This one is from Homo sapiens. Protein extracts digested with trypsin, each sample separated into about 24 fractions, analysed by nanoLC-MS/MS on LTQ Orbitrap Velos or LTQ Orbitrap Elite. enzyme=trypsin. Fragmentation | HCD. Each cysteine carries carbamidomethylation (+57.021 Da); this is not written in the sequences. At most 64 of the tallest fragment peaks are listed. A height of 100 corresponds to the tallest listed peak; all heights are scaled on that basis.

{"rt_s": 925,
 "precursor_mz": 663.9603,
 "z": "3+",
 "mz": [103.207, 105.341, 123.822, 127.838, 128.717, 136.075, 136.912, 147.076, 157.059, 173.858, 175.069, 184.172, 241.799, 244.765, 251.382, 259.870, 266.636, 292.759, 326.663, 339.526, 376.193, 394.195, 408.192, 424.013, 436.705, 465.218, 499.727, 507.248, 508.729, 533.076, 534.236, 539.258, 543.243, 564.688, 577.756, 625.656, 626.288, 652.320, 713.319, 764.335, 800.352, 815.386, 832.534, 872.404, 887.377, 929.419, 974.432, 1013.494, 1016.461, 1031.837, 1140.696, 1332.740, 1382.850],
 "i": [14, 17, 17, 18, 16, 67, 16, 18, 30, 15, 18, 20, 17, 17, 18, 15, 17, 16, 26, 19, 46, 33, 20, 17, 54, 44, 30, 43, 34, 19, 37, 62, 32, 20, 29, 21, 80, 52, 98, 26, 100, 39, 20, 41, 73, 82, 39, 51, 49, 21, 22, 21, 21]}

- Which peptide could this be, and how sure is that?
  [+42.0106]-PRNQGGYGGSSSSSSYGSGR, probability 99%

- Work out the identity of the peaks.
  immonium Y (136.075), b6++ (326.663), y4 (376.193), b7++ (408.192), b8++ (436.705), b9++ (465.218), b10-H2O++ (499.727), b10++ (508.729), y5 (539.258), b11-H2O++ (543.243), y6 (626.288), b6 (652.320), y7 (713.319), y8 (800.352), b7 (815.386), b8 (872.404), y9 (887.377), b9 (929.419), y10 (974.432), b10 (1016.461)

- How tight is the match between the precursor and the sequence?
  Calculation gives m/z 663.9597, hence an error of +0.9 ppm.

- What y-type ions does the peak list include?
  y4, y5, y6, y7, y8, y9 and y10.